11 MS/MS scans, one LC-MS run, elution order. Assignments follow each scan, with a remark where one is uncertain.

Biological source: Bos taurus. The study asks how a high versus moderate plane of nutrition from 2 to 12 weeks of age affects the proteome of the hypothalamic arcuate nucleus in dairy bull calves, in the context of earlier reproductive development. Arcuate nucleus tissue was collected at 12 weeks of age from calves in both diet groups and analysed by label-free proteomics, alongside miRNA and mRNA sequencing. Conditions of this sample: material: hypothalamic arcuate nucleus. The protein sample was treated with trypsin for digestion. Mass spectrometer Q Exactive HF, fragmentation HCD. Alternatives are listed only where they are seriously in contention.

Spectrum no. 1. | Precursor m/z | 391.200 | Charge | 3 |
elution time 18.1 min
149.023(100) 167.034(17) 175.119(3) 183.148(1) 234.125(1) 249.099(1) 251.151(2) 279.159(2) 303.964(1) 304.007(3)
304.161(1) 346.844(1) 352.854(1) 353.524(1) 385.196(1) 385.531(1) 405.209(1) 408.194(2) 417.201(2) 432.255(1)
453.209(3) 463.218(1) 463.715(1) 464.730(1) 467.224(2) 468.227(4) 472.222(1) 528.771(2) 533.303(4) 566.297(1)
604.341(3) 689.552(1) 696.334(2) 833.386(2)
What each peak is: 175.119 y1, 304.161 y2, 467.224 y3, 696.334 y5, 833.386 y6, 417.201 y6^2, 408.194 y6-18^2, 472.222 y7-18^2, 528.771 y8-18^2, 183.148 a2, 385.196 precursor-18^3, 385.531 precursor-17^3
Top candidate: PLQHTQYER (good, 85%); else something unlisted (speculative, 15%)
Share of listed intensity explained: 12%

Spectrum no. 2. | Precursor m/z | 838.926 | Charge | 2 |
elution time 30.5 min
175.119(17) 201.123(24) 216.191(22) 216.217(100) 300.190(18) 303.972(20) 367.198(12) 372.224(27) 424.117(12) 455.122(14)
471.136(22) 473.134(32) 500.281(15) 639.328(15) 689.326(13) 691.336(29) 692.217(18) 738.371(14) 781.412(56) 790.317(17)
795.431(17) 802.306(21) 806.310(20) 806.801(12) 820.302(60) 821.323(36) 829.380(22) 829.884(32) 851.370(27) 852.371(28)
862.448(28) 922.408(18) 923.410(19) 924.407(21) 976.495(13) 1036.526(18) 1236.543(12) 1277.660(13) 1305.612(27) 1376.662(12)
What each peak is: 372.224 y3, 862.448 y7, 976.495 y8, 1305.612 y11, 1376.662 y12, 738.371 y13^2, 201.123 b2, 300.190 b3, 500.281 b5
Top candidate: SLVAEAENPQHQPQK via the M+1 peak (firm, 99%)
Share of listed intensity explained: 19%

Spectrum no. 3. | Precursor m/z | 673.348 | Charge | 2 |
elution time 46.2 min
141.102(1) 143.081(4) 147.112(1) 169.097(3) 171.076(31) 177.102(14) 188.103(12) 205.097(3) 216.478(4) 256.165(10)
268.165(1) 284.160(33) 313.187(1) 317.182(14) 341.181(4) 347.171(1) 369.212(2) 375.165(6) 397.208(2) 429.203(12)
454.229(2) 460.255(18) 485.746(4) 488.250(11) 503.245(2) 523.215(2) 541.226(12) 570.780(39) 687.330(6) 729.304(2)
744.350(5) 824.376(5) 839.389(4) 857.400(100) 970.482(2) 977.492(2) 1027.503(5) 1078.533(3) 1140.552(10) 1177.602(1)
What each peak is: 147.112 y1, 977.492 y10, 1078.533 y11, 1177.602 y12, 169.097 b2, 268.165 b3, 369.212 b4, 141.102 a2
Top candidate: PAVTSLNGLSDGSK (tentative, 45%); else something unlisted (tentative, 55%)

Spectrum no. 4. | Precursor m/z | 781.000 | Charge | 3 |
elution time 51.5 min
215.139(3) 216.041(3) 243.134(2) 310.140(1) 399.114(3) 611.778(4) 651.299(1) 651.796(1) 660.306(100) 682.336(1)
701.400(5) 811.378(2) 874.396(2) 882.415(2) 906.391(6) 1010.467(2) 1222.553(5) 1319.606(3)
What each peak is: 906.391 y15^2, 874.396 y15-64^2, 399.114 b4-18
Top candidate: EN(+0.98)GDLPESSRDSLSEDEWM(+15.99)K (tentative, 45%); else EN(+0.98)GDLP(+15.99)ESSRDSLSEDEWMK (speculative, 10%); else something unlisted (tentative, 45%)
The site of the modification is ambiguous.

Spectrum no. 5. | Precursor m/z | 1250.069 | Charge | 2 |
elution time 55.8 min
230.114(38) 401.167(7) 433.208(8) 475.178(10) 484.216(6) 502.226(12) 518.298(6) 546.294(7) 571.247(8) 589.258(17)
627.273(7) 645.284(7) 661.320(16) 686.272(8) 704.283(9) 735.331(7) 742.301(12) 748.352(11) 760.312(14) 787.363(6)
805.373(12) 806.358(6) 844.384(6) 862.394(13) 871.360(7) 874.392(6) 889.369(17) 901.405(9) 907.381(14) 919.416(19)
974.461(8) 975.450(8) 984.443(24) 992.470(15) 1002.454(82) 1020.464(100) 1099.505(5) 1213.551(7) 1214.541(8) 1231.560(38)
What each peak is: 975.450 y17^2, 401.167 b4, 805.373 b8, 862.394 b9, 787.363 b8-18, 844.384 b9-18
Top candidate: EDGVFVASGSC(+57.02)LDQLDYSLEHR via the M+2 peak (tentative, 60%); else something unlisted (tentative, 40%)

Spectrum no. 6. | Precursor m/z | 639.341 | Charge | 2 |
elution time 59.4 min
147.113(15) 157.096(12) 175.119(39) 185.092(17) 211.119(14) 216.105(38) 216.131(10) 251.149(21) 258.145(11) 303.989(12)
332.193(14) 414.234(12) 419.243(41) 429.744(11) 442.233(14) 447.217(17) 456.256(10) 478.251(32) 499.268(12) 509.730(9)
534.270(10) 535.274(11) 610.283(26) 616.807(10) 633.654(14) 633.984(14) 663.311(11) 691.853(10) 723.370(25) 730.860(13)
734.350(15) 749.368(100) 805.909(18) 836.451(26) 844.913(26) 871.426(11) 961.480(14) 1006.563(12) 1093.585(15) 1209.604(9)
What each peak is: 147.113 y1, 332.193 y3, 447.217 y4, 610.283 y5, 723.370 y6, 836.451 y7, 1006.563 y9, 1093.585 y10, 185.092 b2, 442.233 b5, 258.145 y2-17, 157.096 a2, 414.234 a5
Top candidate: SPSGLLLYN(+0.98)GQK (firm, 99%)
Share of listed intensity explained: 29%

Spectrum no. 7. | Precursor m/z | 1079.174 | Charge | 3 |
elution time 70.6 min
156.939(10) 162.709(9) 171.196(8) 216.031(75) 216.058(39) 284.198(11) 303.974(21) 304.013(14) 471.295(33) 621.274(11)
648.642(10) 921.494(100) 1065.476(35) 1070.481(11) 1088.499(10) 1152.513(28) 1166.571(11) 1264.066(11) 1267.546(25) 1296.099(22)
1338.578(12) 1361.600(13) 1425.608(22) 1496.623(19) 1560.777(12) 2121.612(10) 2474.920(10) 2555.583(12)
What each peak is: 621.274 y5, 1065.476 y9, 1152.513 y10, 1267.546 y11, 1338.578 y12, 1425.608 y13, 1296.099 y24^2, 284.198 b3
Top candidate: GLLETEPLQGRDEDAIASADSPSM(+15.99)LSEEEK via the M+2 peak (fair, 70%); else GLLETEPLQGRDEDAIASADSP(+15.99)SMLSEEEK via the M+2 peak (speculative, 15%)
The site of the modification is ambiguous.

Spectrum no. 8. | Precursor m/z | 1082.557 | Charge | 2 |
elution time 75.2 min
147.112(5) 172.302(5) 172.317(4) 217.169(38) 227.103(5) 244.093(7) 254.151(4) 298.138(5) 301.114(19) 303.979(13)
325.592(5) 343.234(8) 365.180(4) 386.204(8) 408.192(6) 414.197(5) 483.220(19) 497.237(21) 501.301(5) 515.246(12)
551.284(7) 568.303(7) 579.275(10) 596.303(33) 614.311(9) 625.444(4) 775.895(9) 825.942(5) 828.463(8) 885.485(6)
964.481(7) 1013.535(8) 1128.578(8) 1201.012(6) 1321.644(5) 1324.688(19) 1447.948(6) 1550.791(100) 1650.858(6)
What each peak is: 147.112 y1, 343.234 y3, 501.301 y5, 828.463 y8, 885.485 y9, 1013.535 y10, 1128.578 y11, 1324.688 y13, 1550.791 y15, 775.895 y15^2, 244.093 b2, 301.114 b3, 414.197 b4, 515.246 b5, 614.311 b6, 497.237 b5-18, 596.303 b6-18, 386.204 a4, 227.103 internal PE
Top candidate: DQGLTVPEPVDQGPMVSAPVK (fair, 75%); else something unlisted (speculative, 25%)

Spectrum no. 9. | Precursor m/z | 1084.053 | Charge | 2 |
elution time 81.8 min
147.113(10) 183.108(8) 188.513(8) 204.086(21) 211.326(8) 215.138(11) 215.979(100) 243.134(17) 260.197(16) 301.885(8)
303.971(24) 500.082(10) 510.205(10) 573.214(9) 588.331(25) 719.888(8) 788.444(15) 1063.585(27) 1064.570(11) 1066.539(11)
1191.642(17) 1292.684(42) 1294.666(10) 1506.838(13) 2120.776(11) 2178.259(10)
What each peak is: 147.113 y1, 260.197 y2, 588.331 y5, 788.444 y7, 1063.585 y9, 1191.642 y10, 1292.684 y11, 1506.838 y13, 243.134 b2, 215.138 a2
Top candidate: LEESSNTLTQFQTVEAQLK via the M+1 peak (firm, 99%)
Share of listed intensity explained: 42%

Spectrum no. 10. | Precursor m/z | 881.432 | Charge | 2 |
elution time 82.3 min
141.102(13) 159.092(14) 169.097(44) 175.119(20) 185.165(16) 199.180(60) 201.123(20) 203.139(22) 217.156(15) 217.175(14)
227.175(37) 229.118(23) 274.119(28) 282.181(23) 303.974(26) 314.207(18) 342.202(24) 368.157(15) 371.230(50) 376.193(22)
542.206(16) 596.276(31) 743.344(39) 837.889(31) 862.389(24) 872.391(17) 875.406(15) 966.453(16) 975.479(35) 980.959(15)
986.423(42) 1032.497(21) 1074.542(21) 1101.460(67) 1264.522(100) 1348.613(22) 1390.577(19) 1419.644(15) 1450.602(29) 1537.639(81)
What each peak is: 175.119 y1, 862.389 y7, 975.479 y8, 1074.542 y9, 1348.613 y11, 1419.644 y12, 229.118 b2, 342.202 b3, 201.123 a2, 314.207 a3
Top candidate: DLLANC(+57.02)VIQDDLESR via the M+1 peak (firm, 99%)
Share of listed intensity explained: 19%

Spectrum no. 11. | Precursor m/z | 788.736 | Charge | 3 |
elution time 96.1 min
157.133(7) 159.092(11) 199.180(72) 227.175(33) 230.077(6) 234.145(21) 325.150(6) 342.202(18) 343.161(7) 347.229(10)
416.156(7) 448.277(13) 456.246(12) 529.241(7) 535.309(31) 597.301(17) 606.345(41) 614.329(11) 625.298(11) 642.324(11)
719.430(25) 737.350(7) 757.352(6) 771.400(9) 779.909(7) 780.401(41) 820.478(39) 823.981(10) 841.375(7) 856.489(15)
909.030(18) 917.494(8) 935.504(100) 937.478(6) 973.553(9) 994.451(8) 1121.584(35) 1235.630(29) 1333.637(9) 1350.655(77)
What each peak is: 234.145 y2, 157.133 a2
Top candidate: ALESSEELLETANQTLLATDSK via the M+1 peak (speculative, 30%); else something unlisted (fair, 70%)